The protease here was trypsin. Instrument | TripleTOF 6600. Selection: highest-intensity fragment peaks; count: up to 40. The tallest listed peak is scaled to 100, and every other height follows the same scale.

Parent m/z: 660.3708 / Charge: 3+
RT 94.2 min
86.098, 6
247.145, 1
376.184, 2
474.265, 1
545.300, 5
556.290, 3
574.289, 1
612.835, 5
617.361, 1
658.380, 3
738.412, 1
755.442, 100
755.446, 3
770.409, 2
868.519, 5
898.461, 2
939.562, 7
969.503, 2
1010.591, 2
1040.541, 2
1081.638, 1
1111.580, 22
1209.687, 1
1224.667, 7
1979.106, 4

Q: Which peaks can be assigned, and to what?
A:
| m/z | ion |
|---|---|
| 474.265 | y4 |
| 545.300 | y5 +A |
| 658.380 | y6 +L |
| 755.442 | y7 +P |
| 868.519 | y8 +I |
| 939.562 | y9 +A |
| 1010.591 | y10 +A |
| 1081.638 | y11 +A |
| 1209.687 | y12 +Q |
| 247.145 | b2 +FV |
| 376.184 | b3 +E |
| 574.289 | b5 +PT |
| 770.409 | b7 +PV |
| 898.461 | b8 +Q |
| 969.503 | b9 +A |
| 1040.541 | b10 +A |
| 1111.580 | b11 +A |
| 1224.667 | b12 +I |
| 738.412 | y7-NH3 |
| 1979.106 | prec |
| 86.098 | immonium L/I |

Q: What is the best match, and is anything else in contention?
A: FVEPTPVQAAAIPLALEGR
Match probability: 99%

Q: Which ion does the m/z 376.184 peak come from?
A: m/z 376.184 is assigned as b3, that is, the first 3 residues (FVE), charge 1+.